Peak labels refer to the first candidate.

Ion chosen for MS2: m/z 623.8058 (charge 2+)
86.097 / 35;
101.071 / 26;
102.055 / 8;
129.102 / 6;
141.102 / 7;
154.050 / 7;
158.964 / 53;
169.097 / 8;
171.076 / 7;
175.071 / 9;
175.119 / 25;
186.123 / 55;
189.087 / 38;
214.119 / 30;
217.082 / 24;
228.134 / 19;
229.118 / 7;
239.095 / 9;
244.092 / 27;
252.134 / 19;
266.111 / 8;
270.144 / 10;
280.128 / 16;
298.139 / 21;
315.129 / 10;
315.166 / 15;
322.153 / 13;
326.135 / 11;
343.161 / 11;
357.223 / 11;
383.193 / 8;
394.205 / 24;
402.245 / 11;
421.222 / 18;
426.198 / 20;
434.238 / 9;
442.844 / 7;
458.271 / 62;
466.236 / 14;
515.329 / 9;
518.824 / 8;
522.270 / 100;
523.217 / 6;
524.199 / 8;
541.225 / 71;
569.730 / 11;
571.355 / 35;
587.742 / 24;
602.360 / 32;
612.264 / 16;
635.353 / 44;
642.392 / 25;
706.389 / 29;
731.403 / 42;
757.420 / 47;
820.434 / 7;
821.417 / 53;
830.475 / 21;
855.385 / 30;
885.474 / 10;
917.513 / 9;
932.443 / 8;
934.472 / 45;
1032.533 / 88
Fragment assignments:
y_1+ +R 175.119
y_2+ +M[+15.9949] 322.153
y_3+ +V 421.222
y_4+ +T 522.270
y_5+ +I 635.353
y_6+ +A 706.389
y_7+ +D 821.417
b_3+ +[-17.0265]-QSV 298.139
b_4+ +Q 426.198
b_5+ +D 541.225
b_6+ +A 612.264
y_3-CH4SO+ 357.223
y_4-CH4SO+ 458.271
y_5-CH4SO+ 571.355
y_6-CH4SO+ 642.392
y_7-CH4SO+ 757.420
y_8-CH4SO+ 885.474
y_8-NH3+ 932.443
y_8-H2O++ 466.236
b_3-H2O+ 280.128
b_5-H2O+ 523.217
b_5-NH3+ 524.199
a_2+ 171.076
a_3+ 270.144
int(QDA) 315.129
int(SVQ) 315.166
int(VQD) 343.161
imm L/I 86.097
imm Q 101.071
Peptide call: [-17.0265]-QSVQDAITVM[+15.9949]R
Reliability: firm, 99%
Competing matches: none close
Modified residues: cyclisation to pyroglutamate on the N-terminus and oxidation on M10 | Molecular formula: C51H87N15O19S | Theoretical neutral mass: 1245.6023 Da | Precursor mass error: -4.2 ppm | Bonds covered: 8 of 10 | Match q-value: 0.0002 | Species: Nitrososphaera viennensis | Neutral mass: 1245.597 Da

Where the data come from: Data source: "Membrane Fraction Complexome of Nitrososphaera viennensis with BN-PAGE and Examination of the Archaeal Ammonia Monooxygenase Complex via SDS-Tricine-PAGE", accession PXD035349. organism=Nitrososphaera viennensis EN76. Sample conditions: strain: EN76; material: membrane fraction; medium: freshwater medium with ammonium chloride and pyruvate; setting: continuous bioreactor culture; extract: n-dodecyl-beta-D-maltoside solubilised membrane proteins, gel bands. enzyme=trypsin. Data acquired on Q Exactive HF. These are deconvoluted peaks, so an ion of higher charge, the precursor included, can appear at its 1+ m/z.